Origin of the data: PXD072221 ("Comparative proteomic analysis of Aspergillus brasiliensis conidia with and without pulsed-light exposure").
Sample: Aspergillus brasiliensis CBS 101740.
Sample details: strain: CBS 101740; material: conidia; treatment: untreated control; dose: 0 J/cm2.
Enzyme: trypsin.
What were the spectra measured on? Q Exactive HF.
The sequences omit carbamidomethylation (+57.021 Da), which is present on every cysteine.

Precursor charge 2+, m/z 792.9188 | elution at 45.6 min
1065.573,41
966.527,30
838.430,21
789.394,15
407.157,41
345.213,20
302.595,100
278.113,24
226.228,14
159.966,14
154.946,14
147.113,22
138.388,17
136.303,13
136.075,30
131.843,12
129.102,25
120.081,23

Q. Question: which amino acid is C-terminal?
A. Lysine, i.e. K.

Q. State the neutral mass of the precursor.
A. Take the m/z, subtract 1.00728, multiply what remains by 2, and you get 1583.823 Da.

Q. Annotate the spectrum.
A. 120.081 imm F, 129.102 y1-H2O, 136.075 imm Y, 147.113 y1, 278.113 b2, 407.157 b3, 838.430 y7, 966.527 y8

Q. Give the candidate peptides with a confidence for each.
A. YNEIVKETSNFIK, probability 99%

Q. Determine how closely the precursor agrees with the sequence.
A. The theoretical m/z is 792.9170, which gives an error of +2.2 ppm.